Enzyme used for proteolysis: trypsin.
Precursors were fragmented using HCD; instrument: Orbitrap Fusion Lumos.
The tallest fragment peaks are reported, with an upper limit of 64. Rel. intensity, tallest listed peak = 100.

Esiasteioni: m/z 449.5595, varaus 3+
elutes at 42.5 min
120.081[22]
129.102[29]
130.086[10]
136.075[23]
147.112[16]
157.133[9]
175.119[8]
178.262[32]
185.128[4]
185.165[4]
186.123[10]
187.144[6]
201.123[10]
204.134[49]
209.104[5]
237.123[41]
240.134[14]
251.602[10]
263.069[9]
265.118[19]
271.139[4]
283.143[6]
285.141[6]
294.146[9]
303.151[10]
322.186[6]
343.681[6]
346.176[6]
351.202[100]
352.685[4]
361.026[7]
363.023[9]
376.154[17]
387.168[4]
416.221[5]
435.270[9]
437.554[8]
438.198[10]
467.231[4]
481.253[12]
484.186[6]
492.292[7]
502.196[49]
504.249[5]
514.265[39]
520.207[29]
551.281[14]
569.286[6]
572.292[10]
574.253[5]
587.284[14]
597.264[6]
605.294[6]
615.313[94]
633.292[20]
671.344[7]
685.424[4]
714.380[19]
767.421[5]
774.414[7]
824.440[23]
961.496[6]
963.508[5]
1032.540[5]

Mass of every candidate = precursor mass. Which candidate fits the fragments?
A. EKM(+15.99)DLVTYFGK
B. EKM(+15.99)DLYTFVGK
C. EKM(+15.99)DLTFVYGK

A
b and y ions matched in the spectrum: 8 for A, 5 for B and 5 for C.

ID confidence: high, 99%
Ions assigned:
- 120.081: imm(F)
- 129.102: y1-H2O
- 130.086: y1-NH3
- 136.075: imm(Y)
- 147.112: y1
- 186.123: y2-H2O
- 201.123: internal VT
- 204.134: y2
- 237.123: internal TY-CO
- 240.134: b2-H2O
- 251.602: b4-H2O 2+
- 263.069: internal M(+15.99)D
- 265.118: internal TY
- 351.202: y3
- 376.154: internal M(+15.99)DL
- 387.168: b3-H2O
- 502.196: b4-H2O
- 504.249: internal KM(+15.99)DL
- 514.265: y4
- 520.207: b4
- 605.294: a5
- 615.313: y5
- 633.292: b5
- 714.380: y6
Apparently also in the isolation window: LAQAHGFQGFLR, 3+, precursor 448.91. Ions: y1 175.119, b2 185.128, y3 435.270, y4 492.292, y6 767.421, y7 824.440, y8 961.496, y9 1032.540